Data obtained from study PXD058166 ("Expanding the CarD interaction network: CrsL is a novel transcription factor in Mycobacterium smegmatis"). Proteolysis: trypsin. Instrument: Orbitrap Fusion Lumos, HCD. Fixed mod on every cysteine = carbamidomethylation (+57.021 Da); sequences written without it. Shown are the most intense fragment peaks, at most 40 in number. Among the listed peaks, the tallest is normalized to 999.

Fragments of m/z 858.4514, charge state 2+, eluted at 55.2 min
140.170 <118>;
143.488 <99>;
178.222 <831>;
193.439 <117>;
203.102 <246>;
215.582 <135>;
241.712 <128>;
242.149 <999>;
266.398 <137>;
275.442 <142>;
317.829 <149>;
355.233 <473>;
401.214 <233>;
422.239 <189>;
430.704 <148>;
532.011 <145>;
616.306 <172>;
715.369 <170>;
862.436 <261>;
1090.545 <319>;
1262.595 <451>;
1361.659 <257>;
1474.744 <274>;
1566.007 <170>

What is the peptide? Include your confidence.
IQLVGDDLFVTNPER
Estimated confidence: 99%

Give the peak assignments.
y3 401.21, y5 616.31, y6 715.37, y7 862.44, y9 1090.55, y11 1262.60, y12 1361.66, y13 1474.74, b2 242.15, b3 355.23

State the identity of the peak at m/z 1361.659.
At m/z 1361.659 the ion is y12, which denotes the last 12 residues (VGDDLFVTNPER), charge 1+.

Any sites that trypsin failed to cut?
No.